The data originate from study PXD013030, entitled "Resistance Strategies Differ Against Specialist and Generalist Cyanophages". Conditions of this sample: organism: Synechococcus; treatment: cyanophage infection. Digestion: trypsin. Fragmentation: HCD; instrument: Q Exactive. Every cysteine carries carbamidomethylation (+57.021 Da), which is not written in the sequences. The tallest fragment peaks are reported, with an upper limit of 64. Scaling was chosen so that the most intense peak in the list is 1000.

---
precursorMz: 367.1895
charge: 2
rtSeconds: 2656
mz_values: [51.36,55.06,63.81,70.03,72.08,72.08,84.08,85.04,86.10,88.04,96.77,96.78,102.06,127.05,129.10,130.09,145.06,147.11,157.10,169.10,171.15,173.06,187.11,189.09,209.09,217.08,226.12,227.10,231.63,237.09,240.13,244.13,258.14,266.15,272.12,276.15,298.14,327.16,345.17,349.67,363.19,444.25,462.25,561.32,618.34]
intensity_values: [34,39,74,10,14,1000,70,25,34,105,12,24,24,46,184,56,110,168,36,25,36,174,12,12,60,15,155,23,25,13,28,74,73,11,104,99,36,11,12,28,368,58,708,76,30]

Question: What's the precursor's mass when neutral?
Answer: 732.364 Da = 2 × (m/z − 1.00728).

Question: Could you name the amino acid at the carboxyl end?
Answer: K = lysine.

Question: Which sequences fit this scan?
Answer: DGVVSEK, secure

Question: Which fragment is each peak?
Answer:
  72.08 V immonium
  84.08 K-17 immonium
  88.04 a1
  102.06 E immonium
  129.10 y1-18
  130.09 y1-17
  145.06 a2
  147.11 y1
  157.10 int(GV)
  169.10 int(VS-18)
  173.06 b2
  187.11 int(VS)
  189.09 int(SE-28)
  217.08 int(SE)
  231.63 y4^2
  244.13 a3
  258.14 y2-18
  272.12 b3
  276.15 y2
  345.17 y3-18
  363.19 y3
  444.25 y4-18
  462.25 y4
  561.32 y5
  618.34 y6